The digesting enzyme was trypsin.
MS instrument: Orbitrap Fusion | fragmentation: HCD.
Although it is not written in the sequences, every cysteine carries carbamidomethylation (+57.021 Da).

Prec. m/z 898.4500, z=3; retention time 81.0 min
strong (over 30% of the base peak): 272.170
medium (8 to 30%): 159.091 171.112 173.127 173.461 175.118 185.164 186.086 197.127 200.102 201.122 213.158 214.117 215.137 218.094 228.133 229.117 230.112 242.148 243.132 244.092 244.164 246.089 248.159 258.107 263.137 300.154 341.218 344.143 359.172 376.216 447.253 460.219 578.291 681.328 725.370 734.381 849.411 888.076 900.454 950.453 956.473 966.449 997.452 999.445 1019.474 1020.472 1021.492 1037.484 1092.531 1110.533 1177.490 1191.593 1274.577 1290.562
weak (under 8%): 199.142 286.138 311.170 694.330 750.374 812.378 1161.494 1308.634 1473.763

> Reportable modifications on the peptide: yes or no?
Yes, oxidation on M9.

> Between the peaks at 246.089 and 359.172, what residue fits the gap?
gap=113.083; residue=leucine or isoleucine (L/I); residue mass=113.084

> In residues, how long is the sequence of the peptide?
It contains 27 residues.

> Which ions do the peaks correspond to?
248.16 [y2 +TK], 376.22 [y3 +Q], 447.25 [y4 +A], 578.29 [y5 +M], 734.38 [y7 +GV], 849.41 [y8 +D], 950.45 [y9 +T], 1021.49 [y10 +A], 1092.53 [y11 +A], 1191.59 [y12 +V], 246.09 [b2 +NM], 359.17 [b3 +I], 460.22 [b4 +T], 1177.49 [b12], 1290.56 [b13 +I], 218.09 [a2], 200.10 [int(GAA)], 230.11 [int(TGA)], 242.15 [int(GAI)], 244.09 [int(DGA)], 341.22 [int(VVAA)]

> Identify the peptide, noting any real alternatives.
NMITGAAQM(+15.99)DGAILVVAATDGVMAQTK
Confidence in the match: 99%

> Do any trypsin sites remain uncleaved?
None were missed.

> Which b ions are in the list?
b2, b3, b4, b12 and b13.

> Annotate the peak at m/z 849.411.
Assignment for m/z 849.411: y8, i.e. the last 8 residues (DGVMAQTK), charge 1+.

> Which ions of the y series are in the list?
y2, y3, y4, y5, y7, y8, y9, y10, y11 and y12.